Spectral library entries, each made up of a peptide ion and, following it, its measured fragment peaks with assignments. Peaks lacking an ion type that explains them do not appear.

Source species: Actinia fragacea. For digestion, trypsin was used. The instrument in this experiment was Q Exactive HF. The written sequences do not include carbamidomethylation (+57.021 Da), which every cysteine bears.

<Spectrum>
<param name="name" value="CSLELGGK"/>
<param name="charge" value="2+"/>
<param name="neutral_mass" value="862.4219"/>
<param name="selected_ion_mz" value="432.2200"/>
<productMz>102.055 129.102 130.086 133.042 147.112 186.123 187.106 204.133 220.074 248.069 261.155 330.164 374.238 423.210 485.268 503.279 616.361 703.393</productMz>
<abundance>14 100 47 38 86 9 9 19 26 13 36 11 25 11 20 22 36 15</abundance>
<annotation>"imm. E" "y1-H2O" "y1-NH3" "a1" "y1" "y2-H2O" "y2-NH3" "y2" "a2" "b2" "y3" "int(SLE)" "y4" "p-H2O 2+" "y5-H2O" "y5" "y6" "y7"</annotation>
</Spectrum>
Probability: 99%

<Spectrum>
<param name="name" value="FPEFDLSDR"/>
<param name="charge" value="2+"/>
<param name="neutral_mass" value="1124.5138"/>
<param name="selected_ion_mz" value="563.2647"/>
<productMz>102.055 112.087 120.081 158.092 173.128 175.118 199.107 201.123 203.066 217.133 227.102 229.118 235.107 245.128 249.123 263.102 277.117 290.145 346.175 360.153 374.169 377.177 480.722 489.195 489.728 490.261 605.286 734.340 752.355 863.390 881.397 978.451</productMz>
<abundance>8 3 79 5 4 59 39 5 2 29 54 5 4 28 4 3 2 2 4 6 16 14 4 6 69 35 37 2 100 14 98 30</abundance>
<annotation>"imm. E" "imm. R-NH3" "imm. F" "y1-NH3" "int(LS-CO)" "y1" "int(PE-CO)" "int(LS)" "int(SD)" "a2" "int(PE)" "int(DL)" "int(FD-CO)" "b2" "int(EF-CO)" "int(FD)" "int(EF)" "y2" "a3" "y3-NH3" "b3" "y3" "y8-H2O 2+" "int(PEFD)" "y8 2+" "y4" "y5" "y6-H2O" "y6" "y7-H2O" "y7" "y8"</annotation>
</Spectrum>
Probability: 99%

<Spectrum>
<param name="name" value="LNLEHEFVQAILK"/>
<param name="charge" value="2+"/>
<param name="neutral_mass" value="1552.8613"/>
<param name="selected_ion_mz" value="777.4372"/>
<productMz>110.071 120.080 129.102 130.086 147.112 228.134 260.196 542.807 591.291 818.504 1084.612 1181.584 1294.667</productMz>
<abundance>25 34 86 34 90 100 41 27 25 47 36 77 46</abundance>
<annotation>"imm. H" "imm. F" "y1-H2O" "y1-NH3" "y1" "b2" "y2" "y9 2+" "b10 2+" "y7" "y9" "b10" "b11"</annotation>
</Spectrum>
Probability: 99%